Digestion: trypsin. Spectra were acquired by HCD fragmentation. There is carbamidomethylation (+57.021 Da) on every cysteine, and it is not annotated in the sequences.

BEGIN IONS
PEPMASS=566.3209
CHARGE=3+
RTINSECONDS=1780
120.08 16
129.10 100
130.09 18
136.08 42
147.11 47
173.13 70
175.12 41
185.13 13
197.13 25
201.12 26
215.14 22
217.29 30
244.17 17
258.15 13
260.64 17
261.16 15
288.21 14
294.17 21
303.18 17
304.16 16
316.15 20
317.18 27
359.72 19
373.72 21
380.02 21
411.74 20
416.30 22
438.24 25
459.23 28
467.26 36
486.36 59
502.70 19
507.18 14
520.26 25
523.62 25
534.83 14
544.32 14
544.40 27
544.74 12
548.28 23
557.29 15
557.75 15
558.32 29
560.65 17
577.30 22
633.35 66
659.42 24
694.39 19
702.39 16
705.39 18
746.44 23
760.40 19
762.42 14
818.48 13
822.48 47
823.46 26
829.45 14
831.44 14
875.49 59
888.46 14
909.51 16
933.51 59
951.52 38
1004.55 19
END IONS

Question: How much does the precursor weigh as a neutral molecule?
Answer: The value is 1695.941 Da, the product of (m/z − 1.00728) and 3.

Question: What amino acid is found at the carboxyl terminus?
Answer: K (lysine).

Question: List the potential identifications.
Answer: HRPELIEYDKLRK, 99%

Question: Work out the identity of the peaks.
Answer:
129.10	y1-H2O+
633.35	b5+
933.51	y7-H2O+
875.49	b7+
822.48	y6+
147.11	y1+
136.08	immonium Y
951.52	y7+
467.26	y7-H2O++
544.40	y4+
317.18	b5++
520.26	b4+
438.24	b7++
659.42	y5+
746.44	b6+
577.30	b9++
416.30	y3+
294.17	b2+
373.72	b6++
411.74	y6++
130.09	y1-NH3+
560.65	prec-NH3+++
260.64	b4++
702.39	y11++

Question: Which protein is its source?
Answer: Alpha-actinin-4 (Actn4, P57780), residues 206 to 218.

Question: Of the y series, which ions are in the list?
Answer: y1, y3, y4, y5, y6, y7 and y11.

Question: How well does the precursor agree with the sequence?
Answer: Theoretical m/z = 566.3213, thus error = -0.7 ppm.

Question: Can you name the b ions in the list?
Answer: b2, b4, b5, b6, b7 and b9.